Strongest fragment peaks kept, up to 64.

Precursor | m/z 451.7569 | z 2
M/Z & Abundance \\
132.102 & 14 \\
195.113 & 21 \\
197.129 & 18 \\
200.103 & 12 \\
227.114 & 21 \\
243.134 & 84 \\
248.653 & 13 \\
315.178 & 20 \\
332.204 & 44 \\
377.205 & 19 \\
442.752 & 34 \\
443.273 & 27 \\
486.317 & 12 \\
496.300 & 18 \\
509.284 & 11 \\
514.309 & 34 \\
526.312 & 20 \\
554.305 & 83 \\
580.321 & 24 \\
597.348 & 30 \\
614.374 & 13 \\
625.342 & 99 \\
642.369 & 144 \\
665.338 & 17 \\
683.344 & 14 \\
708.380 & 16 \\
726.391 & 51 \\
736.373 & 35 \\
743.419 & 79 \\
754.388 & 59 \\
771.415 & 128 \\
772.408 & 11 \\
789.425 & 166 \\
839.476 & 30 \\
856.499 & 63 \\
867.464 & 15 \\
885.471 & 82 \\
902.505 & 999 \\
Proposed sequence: SRAKAQEL [99%]
Mods: none; Chemical formula: C37H67N13O13; Explained intensity: 70%; Bonds covered: 5 of 7
Identified fragments:
m/z 132.102: y1
m/z 227.114: b2-NH3
m/z 243.134: y2-H2O
m/z 248.653: b5-H2O(2+)
m/z 315.178: b3
m/z 377.205: b7-H2O(2+)
m/z 442.752: precursor-H2O(2+)
m/z 443.273: b4
m/z 486.317: a5
m/z 496.300: b5-H2O
m/z 514.309: b5
m/z 614.374: a6
m/z 625.342: b6-NH3
m/z 642.369: b6
m/z 743.419: a7
m/z 754.388: b7-NH3
m/z 771.415: b7
m/z 902.505: precursor

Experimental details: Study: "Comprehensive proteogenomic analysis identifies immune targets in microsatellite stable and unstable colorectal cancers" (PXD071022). The sample comes from Homo sapiens. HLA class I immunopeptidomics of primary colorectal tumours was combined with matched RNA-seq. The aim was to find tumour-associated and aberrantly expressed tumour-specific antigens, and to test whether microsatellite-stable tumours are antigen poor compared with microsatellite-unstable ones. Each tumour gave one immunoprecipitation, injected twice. Conditions of this sample: material: primary tumor tissue (colon); clinical group: colorectal adenocarcinoma; extract: HLA class I peptides (W6/32 immunoprecipitation). The peptides under study were measured in the absence of a protease digestion step. What were the spectra measured on? Orbitrap Ascend.